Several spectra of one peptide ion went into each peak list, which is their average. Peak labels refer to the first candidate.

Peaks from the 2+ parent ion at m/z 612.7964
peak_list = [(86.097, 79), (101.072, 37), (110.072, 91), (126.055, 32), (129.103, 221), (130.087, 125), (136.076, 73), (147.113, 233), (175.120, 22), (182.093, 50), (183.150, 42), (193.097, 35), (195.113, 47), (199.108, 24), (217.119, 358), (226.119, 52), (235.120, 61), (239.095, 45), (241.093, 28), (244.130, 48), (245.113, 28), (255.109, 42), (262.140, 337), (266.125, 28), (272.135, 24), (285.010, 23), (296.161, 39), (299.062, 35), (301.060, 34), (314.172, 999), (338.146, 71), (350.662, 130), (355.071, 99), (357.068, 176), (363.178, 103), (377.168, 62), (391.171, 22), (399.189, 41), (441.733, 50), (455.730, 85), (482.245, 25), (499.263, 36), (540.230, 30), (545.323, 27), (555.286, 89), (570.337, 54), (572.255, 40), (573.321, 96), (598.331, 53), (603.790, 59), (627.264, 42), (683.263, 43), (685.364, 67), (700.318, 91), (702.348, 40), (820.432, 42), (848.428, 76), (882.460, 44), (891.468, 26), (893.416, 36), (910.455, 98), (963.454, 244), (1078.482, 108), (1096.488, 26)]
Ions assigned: 147.113 (y1 +K), 262.140 (y2 +D), 377.168 (y3 +D), 540.230 (y4 +Y), 627.264 (y5 +S), 555.286 (y9++), 272.135 (b2 +DR), 499.263 (b4 +IN), 598.331 (b5 +V), 685.364 (b6 +S), 848.428 (b7 +Y), 963.454 (b8 +D), 1078.482 (b9 +D), 129.103 (y1-H2O), 130.087 (y1-NH3), 244.130 (y2-H2O), 245.113 (y2-NH3), 255.109 (b2-NH3), 570.337 (a5), 820.432 (a7), 603.790 (p-H2O++), 86.097 (immonium L/I), 136.076 (immonium Y)
Interpretation: DRINVSYDDK
Est. probability: 99%
Calculated mass: 1223.5782 Da | Share of listed intensity explained: 39% | Cleavages seen: 8 of 9 | Order not fixed by the main ion series: I3-N4

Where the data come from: Taxonomy: Escherichia coli. MS2 fragmentation method: HCD.